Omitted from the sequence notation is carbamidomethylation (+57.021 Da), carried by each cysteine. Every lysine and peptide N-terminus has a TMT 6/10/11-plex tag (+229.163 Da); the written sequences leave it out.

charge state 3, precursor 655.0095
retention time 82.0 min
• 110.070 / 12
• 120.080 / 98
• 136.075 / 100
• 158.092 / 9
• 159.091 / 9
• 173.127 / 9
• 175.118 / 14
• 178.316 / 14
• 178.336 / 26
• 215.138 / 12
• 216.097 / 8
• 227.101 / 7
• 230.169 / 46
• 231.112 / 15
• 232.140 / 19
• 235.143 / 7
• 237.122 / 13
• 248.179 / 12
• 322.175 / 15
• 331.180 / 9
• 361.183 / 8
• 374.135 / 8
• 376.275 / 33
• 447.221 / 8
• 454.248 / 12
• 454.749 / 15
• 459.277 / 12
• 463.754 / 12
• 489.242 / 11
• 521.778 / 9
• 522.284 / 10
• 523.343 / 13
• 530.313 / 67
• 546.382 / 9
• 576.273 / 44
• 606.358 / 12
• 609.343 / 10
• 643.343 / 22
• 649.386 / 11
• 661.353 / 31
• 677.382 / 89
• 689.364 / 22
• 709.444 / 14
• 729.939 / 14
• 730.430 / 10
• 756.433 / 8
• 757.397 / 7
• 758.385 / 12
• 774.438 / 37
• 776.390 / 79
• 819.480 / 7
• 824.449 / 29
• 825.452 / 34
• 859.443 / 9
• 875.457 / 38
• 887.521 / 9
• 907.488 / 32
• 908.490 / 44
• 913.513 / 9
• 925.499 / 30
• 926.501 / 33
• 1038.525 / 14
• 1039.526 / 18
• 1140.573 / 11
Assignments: imm. F at 120.08; imm. Y at 136.08; y1-NH3 at 158.09; y1 at 175.12; int SQ at 216.10; tag ion at 230.17; y2 at 232.14; y3 at 361.18; b3 at 459.28; y4 at 489.24; b4 at 530.31; y5 at 576.27; a5 at 649.39; b5 at 677.38; y6 at 689.36; y7-H2O at 758.39; y7 at 776.39; b6 at 824.45; y8 at 875.46; b7-H2O at 907.49; b7 at 925.50; b7 isotope at 926.50; y9 at 1038.53; y9 isotope at 1039.53
Peptide: AASAFFTYVSLSQEGR 0.99
Calculated monoisotopic mass: 1962.0050 Da; Mass error: +0.9 ppm; Share of listed intensity explained: 59%; Bonds covered: 13 of 15; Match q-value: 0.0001; Protein match: Cytosolic acyl coenzyme A thioester hydrolase (ACOT7, O00154); Species: Homo sapiens; Order not fixed by the main ion series: A1-S3

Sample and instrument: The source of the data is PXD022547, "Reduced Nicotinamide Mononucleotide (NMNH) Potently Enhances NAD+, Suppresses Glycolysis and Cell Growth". The sample was taken from Homo sapiens. Experimental condition: material: cultured cells. The proteins were cleaved with trypsin. Recorded with HCD fragmentation (instrument: Orbitrap Fusion Lumos).